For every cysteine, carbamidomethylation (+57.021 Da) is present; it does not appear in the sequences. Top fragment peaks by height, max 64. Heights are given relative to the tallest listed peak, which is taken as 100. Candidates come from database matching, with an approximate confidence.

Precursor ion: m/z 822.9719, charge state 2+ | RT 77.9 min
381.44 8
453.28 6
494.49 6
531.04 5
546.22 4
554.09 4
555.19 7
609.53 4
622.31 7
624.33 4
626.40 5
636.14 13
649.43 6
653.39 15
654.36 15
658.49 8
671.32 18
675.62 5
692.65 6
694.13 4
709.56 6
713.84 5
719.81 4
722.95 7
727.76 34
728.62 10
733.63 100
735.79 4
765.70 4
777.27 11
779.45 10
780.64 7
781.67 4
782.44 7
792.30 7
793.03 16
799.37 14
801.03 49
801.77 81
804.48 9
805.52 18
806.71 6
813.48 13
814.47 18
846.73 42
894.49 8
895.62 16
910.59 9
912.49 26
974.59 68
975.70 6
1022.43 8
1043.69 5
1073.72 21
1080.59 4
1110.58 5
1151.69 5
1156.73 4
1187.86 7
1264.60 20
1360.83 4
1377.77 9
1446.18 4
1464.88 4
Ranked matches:
#1 SLEQNVQLPAALLSR[+6.0201] - very strong
Modified residues: a heavy SILAC label on R15; Formula: C65[13C]6H123N21O23; Theoretical neutral mass: 1643.9302 Da; Error: -0.6 ppm; Matched intensity: 47%; Backbone bonds with an ion: 12 of 14; Source protein: DNA replication licensing factor MCM7 (Mcm7, Q61881); Position in protein: 500-514; Taxon: Mus musculus; Order not fixed by the main ion series: Q4-N5, P9-A10
Peak assignments: 733.63 (y7), 846.73 (y8 +L), 974.59 (y9 +Q), 1073.72 (y10 +V), 658.49 (y12++ +QN), 722.95 (y13++ +E), 779.45 (y14++ +L), 671.32 (b6), 799.37 (b7 +Q), 912.49 (b8 +L), 1080.59 (b10 +PA), 1151.69 (b11 +A), 1264.60 (b12 +L), 1377.77 (b13 +L), 1464.88 (b14 +S), 649.43 (y12-H2O++), 555.19 (b5-NH3), 653.39 (b6-H2O), 782.44 (b7-NH3), 894.49 (b8-H2O), 1360.83 (b13-NH3), 975.70 (y9 iso1)

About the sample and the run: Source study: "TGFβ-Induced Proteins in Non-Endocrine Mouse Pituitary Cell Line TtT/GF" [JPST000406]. This one is from Mus musculus. Recorded for this sample: strain: TtT/GF; material: cultured cells; silac mix: vehicle (light) and SB431542 TGFβ receptor I inhibitor (heavy); fraction: fraction 10. Enzymatic digestion was performed using trypsin. The instrument was LTQ Orbitrap. Low-resolution MS/MS; allow 0.5 m/z on fragment masses.